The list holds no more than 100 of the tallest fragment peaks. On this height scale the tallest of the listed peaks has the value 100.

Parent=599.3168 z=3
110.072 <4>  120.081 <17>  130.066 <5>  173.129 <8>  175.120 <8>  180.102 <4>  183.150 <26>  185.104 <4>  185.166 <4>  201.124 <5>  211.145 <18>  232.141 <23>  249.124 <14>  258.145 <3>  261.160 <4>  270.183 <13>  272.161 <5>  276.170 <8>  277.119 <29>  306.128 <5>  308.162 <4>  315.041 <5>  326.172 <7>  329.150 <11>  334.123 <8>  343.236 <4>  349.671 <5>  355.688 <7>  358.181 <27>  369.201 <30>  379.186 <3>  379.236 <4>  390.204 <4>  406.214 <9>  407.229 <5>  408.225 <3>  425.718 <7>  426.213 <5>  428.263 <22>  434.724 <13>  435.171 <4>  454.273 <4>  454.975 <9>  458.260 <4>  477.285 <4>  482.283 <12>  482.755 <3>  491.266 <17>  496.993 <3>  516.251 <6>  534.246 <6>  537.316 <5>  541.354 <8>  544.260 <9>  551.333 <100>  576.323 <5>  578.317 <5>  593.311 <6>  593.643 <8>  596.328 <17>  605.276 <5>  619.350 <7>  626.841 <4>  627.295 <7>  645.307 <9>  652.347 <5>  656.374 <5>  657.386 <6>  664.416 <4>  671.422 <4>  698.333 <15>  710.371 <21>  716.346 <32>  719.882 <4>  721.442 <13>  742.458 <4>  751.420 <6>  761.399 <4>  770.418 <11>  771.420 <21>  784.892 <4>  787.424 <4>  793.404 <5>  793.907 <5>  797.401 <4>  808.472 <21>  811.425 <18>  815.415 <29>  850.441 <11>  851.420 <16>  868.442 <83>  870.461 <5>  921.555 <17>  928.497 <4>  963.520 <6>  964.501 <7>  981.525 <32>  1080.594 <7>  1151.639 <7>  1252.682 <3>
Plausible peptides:
- PLM(+15.99)WTAVIGTNNIHGR (0.99)
Formula: C79H126N24O22S | Monoisotopic mass: 1794.9199 Da | Cleavages seen: 14 of 15 | Organism: Homo sapiens | Neutral mass: 1794.929 Da | Residues whose order the peaks leave open: P1-L2
Ions assigned:
* 110.072 = imm(H)
* 175.120 = y1
* 183.150 = a2
* 185.104 = y3^2+
* 211.145 = b2
* 232.141 = y2
* 270.183 = int(VIG)
* 272.161 = int(TAV)
* 306.128 = int(M(+15.99)W-CO)
* 334.123 = int(M(+15.99)W)
* 355.688 = y6^2+
* 358.181 = b3
* 369.201 = y3
* 406.214 = y7^2+
* 425.718 = y8-H2O^2+
* 426.213 = y8-NH3^2+
* 434.724 = y8^2+
* 435.171 = int(M(+15.99)WT)
* 482.283 = y4
* 482.755 = y9-NH3^2+
* 491.266 = y9^2+
* 544.260 = b4
* 576.323 = y11^2+
* 593.311 = precursor-H2O^3+
* 593.643 = precursor-NH3^3+
* 596.328 = y5
* 626.841 = y12^2+
* 627.295 = b5-H2O
* 645.307 = b5
* 652.347 = b6-CH4SO
* 698.333 = b6-H2O
* 710.371 = y6
* 716.346 = b6
* 719.882 = y13^2+
* 751.420 = b7-CH4SO
* 761.399 = y14-CH4SO^2+
* 784.892 = y14-NH3^2+
* 787.424 = a7
* 793.404 = y14^2+
* 793.907 = y14^2+ M+1
* 797.401 = b7-H2O
* 811.425 = y7
* 815.415 = b7
* 851.420 = y8-NH3
* 868.442 = y8
* 928.497 = b8
* 963.520 = y9-H2O
* 964.501 = y9-NH3
* 981.525 = y9
* 1080.594 = y10
* 1151.639 = y11
* 1252.682 = y12

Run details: Organism(s): Homo sapiens. Fragmentation mode: HCD.